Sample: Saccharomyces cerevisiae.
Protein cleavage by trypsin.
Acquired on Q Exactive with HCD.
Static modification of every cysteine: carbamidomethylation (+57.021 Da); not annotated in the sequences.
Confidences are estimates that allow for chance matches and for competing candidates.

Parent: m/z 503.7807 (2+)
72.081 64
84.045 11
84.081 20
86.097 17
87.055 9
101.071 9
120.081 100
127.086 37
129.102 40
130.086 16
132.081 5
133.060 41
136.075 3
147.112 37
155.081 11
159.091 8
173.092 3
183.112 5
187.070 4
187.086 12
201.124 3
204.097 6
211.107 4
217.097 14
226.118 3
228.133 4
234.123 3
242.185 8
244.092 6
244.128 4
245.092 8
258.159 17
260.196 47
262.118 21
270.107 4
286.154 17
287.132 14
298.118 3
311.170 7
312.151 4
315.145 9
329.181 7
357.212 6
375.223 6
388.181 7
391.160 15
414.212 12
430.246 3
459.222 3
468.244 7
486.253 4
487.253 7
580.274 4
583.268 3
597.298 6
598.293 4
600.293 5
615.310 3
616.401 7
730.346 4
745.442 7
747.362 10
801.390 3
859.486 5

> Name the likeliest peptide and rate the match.
FNEIKDIK [0.99]

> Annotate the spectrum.
147.112 → y1
260.196 → y2
375.223 → y3
616.401 → y5
745.442 → y6
859.486 → y7
430.246 → y7++
262.118 → b2
391.160 → b3
747.362 → b6
129.102 → y1-H2O
130.086 → y1-NH3
242.185 → y2-H2O
357.212 → y3-H2O
245.092 → b2-NH3
615.310 → b5-NH3
234.123 → a2
486.253 → internal EIKD
84.045 → immonium E-H2O
84.081 → immonium K-NH3
86.097 → immonium L/I
87.055 → immonium N
120.081 → immonium F

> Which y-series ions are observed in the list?
y1, y2, y3, y5, y6 and y7.

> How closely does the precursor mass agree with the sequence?
That is an error of -2.6 ppm, since the calculated m/z is 503.7820.

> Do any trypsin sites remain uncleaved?
No cut occurred after K5, so the count is 1.

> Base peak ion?
That peak, m/z 120.081, is immonium F: the immonium ion of phenylalanine.